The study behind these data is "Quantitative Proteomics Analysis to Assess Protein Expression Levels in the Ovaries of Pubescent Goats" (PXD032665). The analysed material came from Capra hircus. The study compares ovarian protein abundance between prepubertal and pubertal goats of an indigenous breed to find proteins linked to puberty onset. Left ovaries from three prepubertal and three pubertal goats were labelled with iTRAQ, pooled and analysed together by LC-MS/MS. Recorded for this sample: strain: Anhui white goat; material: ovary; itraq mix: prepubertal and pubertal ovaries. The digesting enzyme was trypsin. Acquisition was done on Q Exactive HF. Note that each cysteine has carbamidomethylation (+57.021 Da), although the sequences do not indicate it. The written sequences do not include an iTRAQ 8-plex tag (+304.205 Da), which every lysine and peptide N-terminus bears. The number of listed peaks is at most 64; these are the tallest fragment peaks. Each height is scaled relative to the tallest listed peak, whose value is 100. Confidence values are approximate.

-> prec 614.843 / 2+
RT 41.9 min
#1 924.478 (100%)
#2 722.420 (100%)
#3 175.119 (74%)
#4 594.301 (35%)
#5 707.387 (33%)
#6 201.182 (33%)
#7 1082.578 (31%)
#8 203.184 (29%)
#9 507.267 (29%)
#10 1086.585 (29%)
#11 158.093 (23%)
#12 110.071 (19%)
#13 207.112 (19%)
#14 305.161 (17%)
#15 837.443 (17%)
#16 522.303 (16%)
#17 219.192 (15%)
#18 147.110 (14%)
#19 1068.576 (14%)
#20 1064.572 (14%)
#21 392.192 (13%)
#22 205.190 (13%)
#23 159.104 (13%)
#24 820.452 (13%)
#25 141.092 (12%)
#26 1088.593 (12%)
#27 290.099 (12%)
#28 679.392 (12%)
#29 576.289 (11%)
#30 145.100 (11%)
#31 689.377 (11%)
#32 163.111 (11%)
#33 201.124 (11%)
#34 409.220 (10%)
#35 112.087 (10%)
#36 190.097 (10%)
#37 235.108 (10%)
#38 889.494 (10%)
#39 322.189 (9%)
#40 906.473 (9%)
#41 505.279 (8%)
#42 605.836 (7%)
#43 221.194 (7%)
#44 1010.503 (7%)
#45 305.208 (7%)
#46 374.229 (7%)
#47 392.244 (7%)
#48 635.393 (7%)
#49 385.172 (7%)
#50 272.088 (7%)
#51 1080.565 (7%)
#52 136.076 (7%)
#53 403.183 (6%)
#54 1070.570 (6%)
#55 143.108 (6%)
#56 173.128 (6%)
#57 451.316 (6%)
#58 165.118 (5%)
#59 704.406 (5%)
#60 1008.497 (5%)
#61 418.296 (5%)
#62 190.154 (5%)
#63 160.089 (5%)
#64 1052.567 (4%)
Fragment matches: R-NH3 immonium (112.09) | y1-NH3 (158.09) | int(SL-CO) (173.13) | y1 (175.12) | int(SL) (201.12) | int(SF-CO) (207.11) | int(SF) (235.11) | y2-NH3 (305.16) | y2 (322.19) | y3-NH3 (392.19) | b1 (392.24) | y3 (409.22) | y4-NH3 (505.28) | b2 (507.27) | y4 (522.30) | b3-H2O (576.29) | b3 (594.30) | precursor-H2O^2+ (605.84) | y5 (635.39) | a4 (679.39) | b4-H2O (689.38) | y6-H2O (704.41) | b4 (707.39) | y6 (722.42) | y7 (837.44) | b6-H2O (889.49)
Best candidate: SDSLLSFR
Match probability: 0.99
Modifications: only the fixed ones
Elemental formula: C47[13C]7H89N14[15N]O17
Monoisotopic mass: 1227.6766 Da
Bond coverage: 7 of 7
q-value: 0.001
Source protein: CDC42 effector protein 1 (CDC42EP1, A0A8C2Y3R6)
Protein positions: 207-214
Residues the ladder does not order: none